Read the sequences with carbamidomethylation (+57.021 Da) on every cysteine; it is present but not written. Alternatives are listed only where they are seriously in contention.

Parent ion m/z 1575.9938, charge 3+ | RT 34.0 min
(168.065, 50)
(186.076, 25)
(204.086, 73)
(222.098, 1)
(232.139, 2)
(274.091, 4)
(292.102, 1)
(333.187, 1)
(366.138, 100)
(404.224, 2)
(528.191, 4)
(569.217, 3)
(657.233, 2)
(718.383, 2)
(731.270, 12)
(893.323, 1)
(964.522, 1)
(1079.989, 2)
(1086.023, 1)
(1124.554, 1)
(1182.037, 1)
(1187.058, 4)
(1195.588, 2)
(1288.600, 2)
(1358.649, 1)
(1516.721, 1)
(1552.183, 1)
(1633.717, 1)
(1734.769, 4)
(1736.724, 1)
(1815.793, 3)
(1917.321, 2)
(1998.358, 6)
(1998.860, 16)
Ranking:
1) ITPNNNGTYACFVSNLATGR carrying about 2556 Da of N-glycan of unsettled composition, very likely, 90%
Fragment matches:
- oxonium HexHexNAc, 366.14
- oxonium HexNAc, 204.09
- oxonium HexNAc-2H2O, 168.07
- oxonium HexNAc-H2O, 186.08
- Y1²⁺, 1187.06
- oxonium Hex2HexNAc, 528.19
- y7, 718.38
- y4, 404.22
- Y2²⁺, 1288.60
- y11, 1195.59
- y2, 232.14
- y10, 1124.55
- y3, 333.19
- y12, 1358.65
- y9, 964.52
- y14, 1516.72

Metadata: Cleavage enzyme: trypsin. Peptide fragmentation: HCD.